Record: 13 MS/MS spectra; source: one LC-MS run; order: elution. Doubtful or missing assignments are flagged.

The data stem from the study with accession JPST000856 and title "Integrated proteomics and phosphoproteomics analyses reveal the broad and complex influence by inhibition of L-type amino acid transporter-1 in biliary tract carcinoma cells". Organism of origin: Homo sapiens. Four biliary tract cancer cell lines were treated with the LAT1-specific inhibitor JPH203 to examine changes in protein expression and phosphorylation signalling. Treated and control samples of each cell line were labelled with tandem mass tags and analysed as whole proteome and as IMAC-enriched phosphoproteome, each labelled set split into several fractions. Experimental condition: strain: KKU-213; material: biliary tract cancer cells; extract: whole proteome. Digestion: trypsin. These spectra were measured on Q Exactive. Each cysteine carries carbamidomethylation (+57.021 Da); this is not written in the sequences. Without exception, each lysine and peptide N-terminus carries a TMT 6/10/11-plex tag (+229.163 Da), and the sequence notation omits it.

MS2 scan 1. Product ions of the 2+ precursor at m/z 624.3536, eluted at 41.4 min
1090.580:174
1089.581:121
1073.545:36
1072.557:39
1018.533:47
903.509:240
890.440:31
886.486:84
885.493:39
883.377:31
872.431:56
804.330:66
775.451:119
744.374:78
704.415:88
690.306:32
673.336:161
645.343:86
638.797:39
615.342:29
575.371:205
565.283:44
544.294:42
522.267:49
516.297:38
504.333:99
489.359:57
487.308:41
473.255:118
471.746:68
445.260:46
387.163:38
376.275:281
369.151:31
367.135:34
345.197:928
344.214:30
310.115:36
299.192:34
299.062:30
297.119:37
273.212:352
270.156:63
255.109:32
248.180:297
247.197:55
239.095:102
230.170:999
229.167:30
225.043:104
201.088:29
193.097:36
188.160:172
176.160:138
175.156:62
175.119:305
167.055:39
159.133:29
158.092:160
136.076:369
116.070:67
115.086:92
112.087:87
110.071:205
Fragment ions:
m/z 230.17: cleaved tag
m/z 345.20: b1
m/z 376.28: y1
m/z 445.26: a2
m/z 473.26: b2
m/z 487.31: y2-NH3
m/z 504.33: y2
m/z 516.30: a3
m/z 544.29: b3
m/z 575.37: y3
m/z 615.34: parent-H2O²⁺
m/z 645.34: a4
m/z 673.34: b4
m/z 704.42: y4
m/z 744.37: b5
m/z 775.45: y5
m/z 872.43: b6
m/z 885.49: y6-H2O
m/z 886.49: y6-NH3
m/z 903.51: y6
Leading candidate: N[+0.9840]QAEAQK 0.99
PTMs: deamidation on N1
Protein match: Nectin-2 (NECTIN2, Q92692)
Residues: 164-170

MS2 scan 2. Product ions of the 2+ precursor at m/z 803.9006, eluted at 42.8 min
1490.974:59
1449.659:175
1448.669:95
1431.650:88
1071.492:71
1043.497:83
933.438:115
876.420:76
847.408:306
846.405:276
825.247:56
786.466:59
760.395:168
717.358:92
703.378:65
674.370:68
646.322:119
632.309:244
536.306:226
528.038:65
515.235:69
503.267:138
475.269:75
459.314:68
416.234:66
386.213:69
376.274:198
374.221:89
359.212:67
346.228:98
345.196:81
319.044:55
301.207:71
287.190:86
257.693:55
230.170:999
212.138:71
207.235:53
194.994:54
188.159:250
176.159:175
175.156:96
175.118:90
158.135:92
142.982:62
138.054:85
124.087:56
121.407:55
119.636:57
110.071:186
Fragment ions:
m/z 110.07: imm. H
m/z 230.17: cleaved tag
m/z 287.19: b1
m/z 346.23: a2
m/z 374.22: b2
m/z 376.27: y1
m/z 475.27: a3
m/z 503.27: b3
m/z 536.31: y2
m/z 632.31: b4
m/z 760.40: y4
m/z 846.41: b6
m/z 847.41: b6 iso1
m/z 933.44: b7
Leading candidate: GSEEVDSHCK with an M+1 precursor 0.99
PTMs: only the fixed ones
Protein match: Ribosomal biogenesis protein LAS1L (LAS1L, Q9Y4W2)
Residues: 248-257

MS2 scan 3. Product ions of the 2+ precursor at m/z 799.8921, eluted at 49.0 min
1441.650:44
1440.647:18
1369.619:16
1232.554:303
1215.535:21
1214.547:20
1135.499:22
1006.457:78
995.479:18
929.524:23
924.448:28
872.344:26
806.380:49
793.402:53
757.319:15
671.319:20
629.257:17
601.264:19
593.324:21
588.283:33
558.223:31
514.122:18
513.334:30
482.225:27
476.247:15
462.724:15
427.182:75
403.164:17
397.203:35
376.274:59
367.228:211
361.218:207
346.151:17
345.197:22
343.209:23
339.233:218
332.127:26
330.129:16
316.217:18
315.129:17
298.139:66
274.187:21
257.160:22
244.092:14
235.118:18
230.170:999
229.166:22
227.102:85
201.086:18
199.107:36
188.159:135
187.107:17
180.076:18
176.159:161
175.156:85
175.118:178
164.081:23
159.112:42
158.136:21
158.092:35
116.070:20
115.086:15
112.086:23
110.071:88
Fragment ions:
m/z 110.07: imm. H
m/z 112.09: imm. R-NH3
m/z 158.09: y1-NH3
m/z 159.11: internal SV-CO
m/z 175.12: y1
m/z 187.11: internal SV
m/z 199.11: internal PE-CO
m/z 201.09: internal EA
m/z 227.10: internal PE
m/z 230.17: cleaved tag
m/z 244.09: internal QN[+0.9840]
m/z 257.16: y2-NH3
m/z 274.19: y2
m/z 298.14: internal PEA
m/z 315.13: internal AQN[+0.9840]
m/z 330.13: internal EAE
m/z 332.13: internal AEM
m/z 339.23: a1
m/z 343.21: y3-H2O
m/z 361.22: y3
m/z 367.23: b1
m/z 403.16: internal AEMA
m/z 427.18: internal PEAE
m/z 462.72: b6²⁺
m/z 476.25: y4
m/z 558.22: internal PEAEM
m/z 593.32: b3
m/z 629.26: internal PEAEMA
m/z 793.40: b5
m/z 806.38: y7
m/z 924.45: b6
m/z 995.48: b7
m/z 1006.46: y9
m/z 1135.50: y10
m/z 1214.55: y11-H2O
m/z 1215.54: y11-NH3
m/z 1232.55: y11
Leading candidate: HPEAEMAQN[+0.9840]SVR 0.99
PTMs: deamidation on N9
Protein match: Junction plakoglobin (JUP, P14923)
Residues: 466-477

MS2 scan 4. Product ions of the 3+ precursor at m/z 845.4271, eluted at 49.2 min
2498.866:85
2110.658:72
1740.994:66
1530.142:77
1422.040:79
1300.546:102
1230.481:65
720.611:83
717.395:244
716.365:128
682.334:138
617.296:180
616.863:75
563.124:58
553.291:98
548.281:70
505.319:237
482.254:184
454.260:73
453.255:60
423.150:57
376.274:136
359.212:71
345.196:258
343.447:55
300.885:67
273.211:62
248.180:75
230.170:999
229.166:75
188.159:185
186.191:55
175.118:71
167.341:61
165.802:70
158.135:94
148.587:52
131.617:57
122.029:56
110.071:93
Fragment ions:
m/z 110.07: imm. H
m/z 230.17: cleaved tag
m/z 345.20: b1
m/z 376.27: y1
m/z 454.26: a2
m/z 482.25: b2
m/z 505.32: y2
m/z 553.29: b3
m/z 616.86: y7²⁺
m/z 682.33: b4
m/z 717.40: y4
m/z 1300.55: b10
Leading candidate: DHAEEGTSEDGTKPDEK with an M+2 precursor 0.99
PTMs: only the fixed ones
Protein match: G patch domain-containing protein 8 (GPATCH8, Q9UKJ3)
Residues: 321-337

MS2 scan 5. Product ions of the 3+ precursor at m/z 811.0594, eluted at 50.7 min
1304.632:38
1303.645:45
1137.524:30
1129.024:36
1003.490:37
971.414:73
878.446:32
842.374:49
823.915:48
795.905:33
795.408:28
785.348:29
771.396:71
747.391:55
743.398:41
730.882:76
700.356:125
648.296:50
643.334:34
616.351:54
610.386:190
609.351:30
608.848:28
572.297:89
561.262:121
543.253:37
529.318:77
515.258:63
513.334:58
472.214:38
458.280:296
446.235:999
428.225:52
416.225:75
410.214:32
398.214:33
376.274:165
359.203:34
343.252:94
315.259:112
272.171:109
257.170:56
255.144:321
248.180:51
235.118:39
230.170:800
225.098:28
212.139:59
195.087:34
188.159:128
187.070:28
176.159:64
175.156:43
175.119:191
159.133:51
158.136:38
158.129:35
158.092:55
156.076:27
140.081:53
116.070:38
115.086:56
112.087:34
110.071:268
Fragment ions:
m/z 110.07: imm. H
m/z 112.09: imm. R-NH3
m/z 158.09: y1-NH3
m/z 175.12: y1
m/z 187.07: internal DA
m/z 195.09: internal GH
m/z 225.10: internal HS
m/z 230.17: cleaved tag
m/z 255.14: y2-NH3
m/z 272.17: y2
m/z 315.26: a1
m/z 343.25: b1
m/z 359.20: y3
m/z 428.23: y4-H2O
m/z 446.24: y4
m/z 458.28: b2
m/z 529.32: b3
m/z 543.25: y5-H2O
m/z 561.26: y5
m/z 608.85: b7²⁺
m/z 609.35: b7²⁺ iso1
m/z 616.35: b4
m/z 648.30: y6
m/z 730.88: b9²⁺
m/z 785.35: y7
m/z 795.41: b10²⁺
m/z 795.91: b10²⁺ iso1
m/z 823.92: b11²⁺
m/z 842.37: y8
m/z 971.41: y9
m/z 1129.02: b17²⁺
Leading candidate: IDASKNEEDEGHSN[+0.9840]SSPR 0.99
PTMs: deamidation on N14
Protein match: Heterogeneous nuclear ribonucleoprotein D0 (HNRNPD, Q14103)
Residues: 68-85

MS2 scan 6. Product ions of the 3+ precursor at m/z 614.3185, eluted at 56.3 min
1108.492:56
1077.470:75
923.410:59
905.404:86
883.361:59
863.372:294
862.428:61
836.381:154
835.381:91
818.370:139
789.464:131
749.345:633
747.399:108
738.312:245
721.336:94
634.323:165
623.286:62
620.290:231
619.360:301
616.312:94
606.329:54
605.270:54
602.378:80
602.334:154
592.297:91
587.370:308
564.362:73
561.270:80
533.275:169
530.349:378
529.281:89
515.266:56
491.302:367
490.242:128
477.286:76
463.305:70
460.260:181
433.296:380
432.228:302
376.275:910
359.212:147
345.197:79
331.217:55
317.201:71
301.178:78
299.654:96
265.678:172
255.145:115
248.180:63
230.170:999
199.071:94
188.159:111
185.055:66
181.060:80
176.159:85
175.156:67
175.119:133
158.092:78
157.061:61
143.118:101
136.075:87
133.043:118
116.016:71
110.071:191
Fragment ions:
m/z 230.17: cleaved tag
m/z 301.18: y3-H2O²⁺
m/z 317.20: b1
m/z 376.28: y1
m/z 432.23: b2
m/z 491.30: y2
m/z 515.27: b3-H2O
m/z 533.28: b3
m/z 602.33: y3-NH3
m/z 606.33: a4
m/z 616.31: b4-H2O
m/z 619.36: y3
m/z 634.32: b4
m/z 749.35: b5
m/z 789.46: y5
m/z 818.37: b6-H2O
m/z 836.38: b6
m/z 905.40: b7-H2O
m/z 923.41: b7
m/z 1108.49: b9
Leading candidate: SDTTDSSQGLQDK with an M+1 precursor 0.99
PTMs: only the fixed ones
Protein match: Zinc finger C3H1 domain-containing protein (ZFC3H1, O60293)
Residues: 331-343

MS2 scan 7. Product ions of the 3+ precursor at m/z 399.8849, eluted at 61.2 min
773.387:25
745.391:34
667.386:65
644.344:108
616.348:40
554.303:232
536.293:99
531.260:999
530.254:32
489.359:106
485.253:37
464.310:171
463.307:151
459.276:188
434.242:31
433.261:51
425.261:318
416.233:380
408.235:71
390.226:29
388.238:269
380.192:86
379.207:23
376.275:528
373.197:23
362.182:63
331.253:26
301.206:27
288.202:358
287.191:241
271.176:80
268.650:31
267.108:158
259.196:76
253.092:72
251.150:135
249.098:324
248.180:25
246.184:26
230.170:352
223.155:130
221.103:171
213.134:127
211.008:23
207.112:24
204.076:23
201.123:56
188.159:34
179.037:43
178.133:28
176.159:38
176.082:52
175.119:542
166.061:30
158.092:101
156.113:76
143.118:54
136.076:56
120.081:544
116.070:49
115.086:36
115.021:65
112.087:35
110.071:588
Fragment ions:
m/z 110.07: imm. H
m/z 112.09: imm. R-NH3
m/z 158.09: y1-NH3
m/z 175.12: y1
m/z 213.13: y3²⁺
m/z 223.16: internal HL-CO
m/z 230.17: cleaved tag
m/z 249.10: internal EH-H2O
m/z 251.15: internal HL
m/z 259.20: a1
m/z 267.11: internal EH
m/z 268.65: y4-H2O²⁺
m/z 271.18: y2-NH3
m/z 287.19: b1
m/z 288.20: y2
m/z 362.18: internal LEH-H2O
m/z 380.19: internal LEH
m/z 388.24: a2
m/z 408.24: y3-NH3
m/z 416.23: b2
m/z 425.26: y3
m/z 531.26: b3
m/z 536.29: y4-H2O
m/z 554.30: y4
m/z 616.35: a4
m/z 644.34: b4
m/z 667.39: y5
m/z 745.39: a5
m/z 773.39: b5
Leading candidate: GEN[+0.9840]LEHLR 0.99
PTMs: deamidation on N3
Protein match: Vesicle-associated membrane protein 8 (VAMP8, Q9BV40)
Residues: 38-45

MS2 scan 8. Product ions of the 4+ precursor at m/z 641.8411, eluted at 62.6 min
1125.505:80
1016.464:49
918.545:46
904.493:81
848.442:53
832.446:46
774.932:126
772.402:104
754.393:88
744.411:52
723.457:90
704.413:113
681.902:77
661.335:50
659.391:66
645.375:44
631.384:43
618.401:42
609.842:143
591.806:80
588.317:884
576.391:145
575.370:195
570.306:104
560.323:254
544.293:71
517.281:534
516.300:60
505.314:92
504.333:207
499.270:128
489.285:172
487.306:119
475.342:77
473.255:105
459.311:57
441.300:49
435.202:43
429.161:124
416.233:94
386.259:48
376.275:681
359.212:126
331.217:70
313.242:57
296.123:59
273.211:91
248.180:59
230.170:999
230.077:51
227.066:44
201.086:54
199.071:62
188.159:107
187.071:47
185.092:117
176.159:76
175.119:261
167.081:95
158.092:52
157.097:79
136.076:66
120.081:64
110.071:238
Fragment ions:
m/z 157.10: internal PS-CO
m/z 167.08: internal PS-H2O
m/z 185.09: internal PS
m/z 187.07: internal GE
m/z 201.09: internal AE
m/z 230.17: cleaved tag
m/z 331.22: a1
m/z 359.21: b1
m/z 376.28: y1
m/z 416.23: b2
m/z 429.16: internal PSEN[+0.9840]
m/z 441.30: internal TK-H2O
m/z 459.31: internal TK
m/z 487.31: y2-NH3
m/z 489.29: a3
m/z 499.27: b3-H2O
m/z 504.33: y2
m/z 517.28: b3
m/z 560.32: a4
m/z 570.31: b4-H2O
m/z 575.37: y3
m/z 588.32: b4
m/z 631.38: y7²⁺
m/z 645.38: internal GETK
m/z 659.39: internal ETKA
m/z 681.90: y8²⁺
m/z 704.41: y4
m/z 744.41: a6
m/z 754.39: b6-H2O
m/z 772.40: b6
m/z 774.93: y10²⁺
m/z 832.45: y11²⁺
m/z 904.49: y6
m/z 1016.46: b8
Leading candidate: EGTAPSEN[+0.9840]GETKAEEAQK 0.80; EGTAPSENGETKAEEAQK with an M+1 precursor 0.10
Either deamidation, or the instrument picked a heavier isotope.
Protein match: High mobility group nucleosome-binding domain-containing protein 3 (HMGN3, Q15651)
Residues: 73-90

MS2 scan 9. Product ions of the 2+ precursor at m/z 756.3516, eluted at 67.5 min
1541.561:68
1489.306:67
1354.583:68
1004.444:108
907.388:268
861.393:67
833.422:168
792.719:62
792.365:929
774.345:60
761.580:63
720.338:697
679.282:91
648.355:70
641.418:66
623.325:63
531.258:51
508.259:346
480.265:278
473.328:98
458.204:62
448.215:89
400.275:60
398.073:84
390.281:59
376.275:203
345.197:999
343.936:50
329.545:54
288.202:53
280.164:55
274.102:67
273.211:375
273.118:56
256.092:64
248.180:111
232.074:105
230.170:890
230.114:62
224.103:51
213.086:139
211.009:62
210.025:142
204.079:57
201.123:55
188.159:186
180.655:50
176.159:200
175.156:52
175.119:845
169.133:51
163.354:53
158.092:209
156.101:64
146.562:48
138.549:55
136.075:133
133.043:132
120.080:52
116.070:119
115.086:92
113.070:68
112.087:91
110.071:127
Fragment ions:
m/z 112.09: imm. R-NH3
m/z 133.04: imm. C(cam)
m/z 136.08: imm. Y
m/z 158.09: y1-NH3
m/z 175.12: y1
m/z 204.08: internal CA-CO
m/z 213.09: internal PN[+0.9840]
m/z 230.11: internal AGT
m/z 230.17: cleaved tag
m/z 232.07: internal CA
m/z 256.09: internal GTD-H2O
m/z 273.12: y2-NH3
m/z 274.10: internal GTD
m/z 345.20: b1
m/z 448.22: y4
m/z 480.27: a2
m/z 508.26: b2
m/z 679.28: y6
m/z 720.34: b4
m/z 792.37: y7
m/z 833.42: b5
m/z 907.39: y8
m/z 1004.44: y9
Leading candidate: DYPN[+0.9840]ICAGTDR 0.99
PTMs: deamidation on N4
Protein match: Uridine phosphorylase 1 (UPP1, Q16831)
Residues: 84-94

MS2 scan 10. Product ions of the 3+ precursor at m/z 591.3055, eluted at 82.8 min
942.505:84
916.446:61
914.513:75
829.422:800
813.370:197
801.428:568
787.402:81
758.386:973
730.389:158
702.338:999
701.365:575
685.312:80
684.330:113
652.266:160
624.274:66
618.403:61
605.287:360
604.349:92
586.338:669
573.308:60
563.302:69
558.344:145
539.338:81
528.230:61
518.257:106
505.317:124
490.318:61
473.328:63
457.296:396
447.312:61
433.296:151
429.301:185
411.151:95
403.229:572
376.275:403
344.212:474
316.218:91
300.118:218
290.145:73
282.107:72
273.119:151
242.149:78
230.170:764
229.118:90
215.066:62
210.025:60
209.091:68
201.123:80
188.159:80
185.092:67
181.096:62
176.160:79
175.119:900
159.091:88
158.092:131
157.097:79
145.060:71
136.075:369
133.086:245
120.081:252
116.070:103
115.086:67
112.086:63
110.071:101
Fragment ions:
m/z 112.09: imm. R-NH3
m/z 157.10: internal PS-CO
m/z 158.09: y1-NH3
m/z 175.12: y1
m/z 185.09: internal PS
m/z 201.12: internal DL-CO
m/z 229.12: internal DL
m/z 230.17: cleaved tag
m/z 242.15: internal LQ
m/z 273.12: y2-NH3
m/z 282.11: internal PSD-H2O
m/z 290.15: y2
m/z 300.12: internal PSD
m/z 316.22: a1
m/z 344.21: b1
m/z 403.23: y3
m/z 429.30: a2
m/z 457.30: b2
m/z 518.26: y4
m/z 528.23: internal PSDLD
m/z 558.34: a3
m/z 586.34: b3
m/z 605.29: y5
m/z 685.31: y6-NH3
m/z 701.37: b4
m/z 702.34: y6
m/z 730.39: a5
m/z 758.39: b5
m/z 801.43: a6
m/z 813.37: y7-NH3
m/z 829.42: b6
m/z 914.51: a7
m/z 942.51: b7
Leading candidate: NLEN[+0.9840]GALQPSDLDR 0.99
PTMs: deamidation on N4
Protein match: Serine/threonine-protein kinase 24 (STK24, Q9Y6E0)
Residues: 348-361

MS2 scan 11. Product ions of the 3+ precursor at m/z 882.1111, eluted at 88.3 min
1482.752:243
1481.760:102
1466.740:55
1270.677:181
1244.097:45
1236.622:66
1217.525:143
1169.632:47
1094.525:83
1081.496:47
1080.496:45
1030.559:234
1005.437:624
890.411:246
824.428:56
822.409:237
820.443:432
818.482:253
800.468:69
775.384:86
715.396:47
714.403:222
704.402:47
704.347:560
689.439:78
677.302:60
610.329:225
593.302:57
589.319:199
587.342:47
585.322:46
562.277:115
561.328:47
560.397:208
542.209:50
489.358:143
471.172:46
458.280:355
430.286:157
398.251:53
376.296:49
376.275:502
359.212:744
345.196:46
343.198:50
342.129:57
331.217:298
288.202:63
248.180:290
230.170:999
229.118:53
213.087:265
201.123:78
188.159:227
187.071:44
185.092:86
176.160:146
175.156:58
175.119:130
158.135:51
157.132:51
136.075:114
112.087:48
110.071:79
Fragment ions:
m/z 112.09: imm. R-NH3
m/z 185.09: internal DP-CO
m/z 187.07: internal N[+0.9840]A
m/z 201.12: internal DL-CO
m/z 213.09: internal DP
m/z 229.12: internal DL
m/z 230.17: cleaved tag
m/z 331.22: a1
m/z 342.13: internal PDE
m/z 359.21: b1
m/z 376.28: y1
m/z 398.25: internal LQR
m/z 430.29: a2
m/z 458.28: b2
m/z 471.17: internal PDEE
m/z 489.36: y2
m/z 542.21: internal PDEEA
m/z 560.40: y3
m/z 561.33: a3
m/z 585.32: y8-NH3²⁺
m/z 589.32: b3
m/z 610.33: internal PDLQR
m/z 689.44: y4
m/z 704.35: b4
m/z 714.40: y10²⁺
m/z 775.38: b5
m/z 800.47: y5-H2O
m/z 818.48: y5
m/z 820.44: y12²⁺
m/z 890.41: b6
m/z 1005.44: b7
m/z 1030.56: y7
m/z 1169.63: y8-NH3
m/z 1217.53: b9
Leading candidate: EVMN[+0.9840]ADDPDLQRPDEEAIK 0.99
PTMs: deamidation on N4
Protein match: SNW domain-containing protein 1 (SNW1, Q13573)
Residues: 123-141

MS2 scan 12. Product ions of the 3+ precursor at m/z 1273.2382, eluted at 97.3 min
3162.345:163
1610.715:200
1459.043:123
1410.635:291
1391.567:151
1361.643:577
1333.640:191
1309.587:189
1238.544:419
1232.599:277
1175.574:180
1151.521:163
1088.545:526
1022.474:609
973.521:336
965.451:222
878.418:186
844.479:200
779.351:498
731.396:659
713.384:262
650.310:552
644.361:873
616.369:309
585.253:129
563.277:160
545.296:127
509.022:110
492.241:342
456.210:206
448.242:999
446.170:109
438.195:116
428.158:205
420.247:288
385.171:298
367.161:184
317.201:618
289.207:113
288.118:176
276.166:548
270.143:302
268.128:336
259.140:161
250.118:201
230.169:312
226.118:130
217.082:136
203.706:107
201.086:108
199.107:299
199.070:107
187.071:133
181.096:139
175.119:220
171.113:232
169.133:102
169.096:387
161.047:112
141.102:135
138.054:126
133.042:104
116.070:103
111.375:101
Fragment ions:
m/z 133.04: imm. C(cam)
m/z 141.10: internal PA-CO
m/z 169.10: internal PA
m/z 175.12: y1
m/z 187.07: internal GE
m/z 199.07: internal TD-H2O
m/z 201.09: internal AE
m/z 217.08: internal TD
m/z 230.17: cleaved tag
m/z 259.14: y2-NH3
m/z 270.14: internal PAT
m/z 276.17: y2
m/z 288.12: internal ATD
m/z 289.21: a1
m/z 317.20: b1
m/z 385.17: internal PATD
m/z 420.25: a2
m/z 446.17: internal TSCP
m/z 448.24: b2
m/z 456.21: internal PATDA
m/z 492.24: y4
m/z 545.30: b3
m/z 563.28: y5
m/z 585.25: internal PATDAE
m/z 616.37: a4
m/z 644.36: b4
m/z 650.31: y6
m/z 713.38: b5-H2O
m/z 731.40: b5
m/z 779.35: y7
m/z 844.48: b6
m/z 878.42: y8
m/z 965.45: y9
m/z 973.52: b7
m/z 1022.47: y10
m/z 1088.55: b8
m/z 1151.52: y11
m/z 1175.57: b9
m/z 1232.60: b10
m/z 1238.54: y12
m/z 1309.59: y13
m/z 1333.64: a11
m/z 1361.64: b11
m/z 1410.64: y14
m/z 1610.72: y16
Leading candidate: SMPVSLEDSGEP[+15.9949]TSCPATDAETASEGSVESASETR with an M+1 precursor 0.45; SMPVSLEDSGEPTSCP[+15.9949]ATDAETASEGSVESASETR with an M+1 precursor 0.45
Localization is not certain.
Protein match: Death-inducer obliterator 1 (DIDO1, Q9BTC0)
Residues: 88-122

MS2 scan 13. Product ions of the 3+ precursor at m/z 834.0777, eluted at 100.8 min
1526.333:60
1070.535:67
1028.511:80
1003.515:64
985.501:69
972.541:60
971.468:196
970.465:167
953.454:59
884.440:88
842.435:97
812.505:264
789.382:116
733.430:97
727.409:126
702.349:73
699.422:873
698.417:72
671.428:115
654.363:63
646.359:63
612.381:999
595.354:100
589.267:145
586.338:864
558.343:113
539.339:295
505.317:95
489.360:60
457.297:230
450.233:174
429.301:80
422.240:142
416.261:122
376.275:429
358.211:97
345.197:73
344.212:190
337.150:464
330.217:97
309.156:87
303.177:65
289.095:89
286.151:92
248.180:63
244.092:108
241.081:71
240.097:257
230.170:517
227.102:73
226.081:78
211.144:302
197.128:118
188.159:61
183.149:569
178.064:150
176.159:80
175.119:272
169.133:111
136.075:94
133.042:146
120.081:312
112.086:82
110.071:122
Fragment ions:
m/z 112.09: imm. R-NH3
m/z 133.04: imm. C(cam)
m/z 169.13: internal PV-CO
m/z 175.12: y1
m/z 197.13: internal PV
m/z 226.08: internal EN-H2O
m/z 230.17: cleaved tag
m/z 244.09: internal EN
m/z 286.15: y2-NH3
m/z 289.10: internal CQ
m/z 303.18: y2
m/z 344.21: b1
m/z 416.26: y3
m/z 429.30: a2
m/z 457.30: b2
m/z 558.34: a3
m/z 586.34: b3
m/z 595.35: y5-NH3
m/z 612.38: y5
m/z 671.43: a4
m/z 699.42: b4
m/z 727.41: y6
m/z 812.51: b5
m/z 842.44: y7
m/z 972.54: b6
Leading candidate: NIELICQENEGEN[+0.9840]DPVLQR 0.99
PTMs: deamidation on N13
Protein match: Microtubule-associated protein RP/EB family member 1 (MAPRE1, Q15691)
Residues: 223-241